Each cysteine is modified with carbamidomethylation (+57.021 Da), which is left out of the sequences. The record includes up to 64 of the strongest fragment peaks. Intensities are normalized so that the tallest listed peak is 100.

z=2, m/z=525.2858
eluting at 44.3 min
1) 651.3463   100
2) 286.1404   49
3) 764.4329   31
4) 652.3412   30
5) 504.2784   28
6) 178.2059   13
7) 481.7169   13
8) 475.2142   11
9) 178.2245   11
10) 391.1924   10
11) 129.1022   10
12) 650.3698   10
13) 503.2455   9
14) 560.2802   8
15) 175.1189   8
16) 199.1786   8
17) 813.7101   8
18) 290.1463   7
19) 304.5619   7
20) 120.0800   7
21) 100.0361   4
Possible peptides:
1. GDLLFLTN(+0.98)R	almost certain, 98%
Modifications: deamidation on N8
Molecular formula: C47H76N12O15
Share of listed intensity explained: 71%
Cleavages seen: 6 of 8
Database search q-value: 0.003
Precursor neutral mass: 1048.557 Da
Explained peaks: [(651.3463, "y5"), (286.1404, "b3"), (764.4329, "y6"), (652.3412, "y5 13C"), (504.2784, "y4"), (391.1924, "y3"), (175.1189, "y1"), (290.1463, "y2"), (120.0800, "imm(F)")]

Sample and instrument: Sample details: run type: standard; material: synthetic tryptic peptide pool. Precursors were fragmented using HCD; instrument: Orbitrap Fusion ETD. The peptides are synthetic standards.